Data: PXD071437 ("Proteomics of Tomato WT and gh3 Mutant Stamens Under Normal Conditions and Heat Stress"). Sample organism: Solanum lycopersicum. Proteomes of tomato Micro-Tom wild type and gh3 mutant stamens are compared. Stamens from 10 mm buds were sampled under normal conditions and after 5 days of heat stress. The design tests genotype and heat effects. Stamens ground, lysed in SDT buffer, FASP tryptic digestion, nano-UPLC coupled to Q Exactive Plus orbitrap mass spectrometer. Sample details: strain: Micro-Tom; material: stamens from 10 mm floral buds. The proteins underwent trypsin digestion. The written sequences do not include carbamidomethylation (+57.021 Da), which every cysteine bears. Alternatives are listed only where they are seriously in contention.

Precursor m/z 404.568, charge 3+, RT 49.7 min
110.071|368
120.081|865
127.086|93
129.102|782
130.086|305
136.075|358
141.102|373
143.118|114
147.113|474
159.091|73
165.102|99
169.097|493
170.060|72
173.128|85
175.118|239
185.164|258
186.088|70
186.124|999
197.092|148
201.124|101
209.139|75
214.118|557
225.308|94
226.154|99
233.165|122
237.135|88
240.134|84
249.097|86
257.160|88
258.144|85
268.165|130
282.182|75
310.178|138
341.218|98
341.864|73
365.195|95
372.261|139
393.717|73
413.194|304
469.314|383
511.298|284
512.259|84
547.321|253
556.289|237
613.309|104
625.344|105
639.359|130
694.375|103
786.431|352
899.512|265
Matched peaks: {"147.11": "y1", "511.30": "y4", "639.36": "y5", "786.43": "y6", "393.72": "y6++", "899.51": "y7", "214.12": "b2", "129.10": "y1-H2O", "130.09": "y1-NH3", "257.16": "y2-H2O", "258.14": "y2-NH3", "197.09": "b2-NH3", "186.12": "a2", "209.14": "internal HV-CO", "237.14": "internal HV", "365.20": "internal QHV", "413.19": "internal FQH", "512.26": "internal FQHV", "110.07": "imm. H", "120.08": "imm. F"}
Best candidate: VNVLFQHVQK - confident, 99%
Mods: none; Theoretical neutral mass: 1210.6822 Da; Backbone bonds with an ion: 6 of 9; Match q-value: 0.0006; Organism: Solanum lycopersicum; Measured neutral mass: 1210.682 Da; Order not fixed by the main ion series: V1-N2, H7-Q9